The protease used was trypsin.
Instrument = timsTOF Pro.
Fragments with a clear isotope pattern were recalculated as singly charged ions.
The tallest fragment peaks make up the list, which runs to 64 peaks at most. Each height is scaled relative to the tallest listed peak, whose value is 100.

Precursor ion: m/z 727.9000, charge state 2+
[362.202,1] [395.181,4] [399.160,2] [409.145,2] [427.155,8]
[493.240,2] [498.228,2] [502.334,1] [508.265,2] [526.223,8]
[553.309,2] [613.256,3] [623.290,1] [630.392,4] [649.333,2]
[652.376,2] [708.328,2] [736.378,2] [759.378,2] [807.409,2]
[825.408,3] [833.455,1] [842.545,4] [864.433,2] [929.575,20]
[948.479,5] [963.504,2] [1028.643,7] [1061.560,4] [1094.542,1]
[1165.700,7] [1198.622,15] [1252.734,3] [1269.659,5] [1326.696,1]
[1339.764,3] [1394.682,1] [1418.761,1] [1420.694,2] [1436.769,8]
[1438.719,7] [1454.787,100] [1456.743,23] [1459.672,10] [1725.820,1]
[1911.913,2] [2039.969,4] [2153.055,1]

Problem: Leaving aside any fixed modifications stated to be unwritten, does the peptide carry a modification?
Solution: No, nothing to report.

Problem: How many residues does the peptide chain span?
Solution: Residues: 13.

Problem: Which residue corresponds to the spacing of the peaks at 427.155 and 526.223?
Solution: Peak-to-peak difference 99.068; matches valine (V), residue mass 99.068.

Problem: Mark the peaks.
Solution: 502.33 -> y4 | 630.39 -> y5 +Q | 842.55 -> y7 +LV | 929.58 -> y8 +S | 1028.64 -> y9 +V | 1165.70 -> y10 +H | 1252.73 -> y11 +S | 1339.76 -> y12 +S | 427.16 -> b4 | 526.22 -> b5 +V | 613.26 -> b6 +S | 825.41 -> b8 +LV | 409.15 -> b4-18 | 708.33 -> b7-18 | 399.16 -> a4 | 498.23 -> a5 | 1454.79 -> precursor

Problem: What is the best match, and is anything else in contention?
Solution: DSSHVSLVQLTLR, very strong

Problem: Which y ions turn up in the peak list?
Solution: y4, y5, y7, y8, y9, y10, y11 and y12.

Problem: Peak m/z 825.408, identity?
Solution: m/z 825.408: b8, the first 8 residues (DSSHVSLV), charge 1+.